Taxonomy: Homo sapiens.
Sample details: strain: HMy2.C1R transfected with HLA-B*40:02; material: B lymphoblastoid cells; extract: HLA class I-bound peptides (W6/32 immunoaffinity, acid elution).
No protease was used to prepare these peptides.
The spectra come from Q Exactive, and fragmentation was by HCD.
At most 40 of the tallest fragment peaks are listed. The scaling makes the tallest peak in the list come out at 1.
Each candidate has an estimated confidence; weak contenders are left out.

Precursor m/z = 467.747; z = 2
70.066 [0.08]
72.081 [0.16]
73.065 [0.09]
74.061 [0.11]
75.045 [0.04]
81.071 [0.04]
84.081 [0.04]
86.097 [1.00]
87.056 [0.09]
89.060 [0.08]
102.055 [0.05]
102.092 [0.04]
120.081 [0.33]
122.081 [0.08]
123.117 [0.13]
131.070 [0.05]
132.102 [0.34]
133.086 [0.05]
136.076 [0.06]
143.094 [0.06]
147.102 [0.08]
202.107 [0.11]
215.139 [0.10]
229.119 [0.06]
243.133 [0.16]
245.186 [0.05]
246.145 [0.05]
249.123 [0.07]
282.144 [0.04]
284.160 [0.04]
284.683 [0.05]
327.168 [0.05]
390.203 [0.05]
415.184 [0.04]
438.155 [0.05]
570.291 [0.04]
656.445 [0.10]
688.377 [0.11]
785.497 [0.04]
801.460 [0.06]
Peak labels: y1 = 132.10, y2 = 246.15, b2 = 243.13, b3 = 390.20, y2-NH3 = 229.12, b5-H2O = 570.29, a2 = 215.14, imm(P) = 70.07, imm(T) = 74.06, imm(L/I) = 86.10, imm(N) = 87.06, imm(E) = 102.06, imm(F) = 120.08
Likeliest peptide: IEFPTTNL 0.95
Modified residues: none | Backbone bonds with an ion: 4 of 7 | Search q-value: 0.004 | Protein: Ubiquitin carboxyl-terminal hydrolase 24 (USP24, Q9UPU5) | Position in protein: 121-128 | Protein's organism: Homo sapiens | Order taken from the database: I1-E2, P4-T6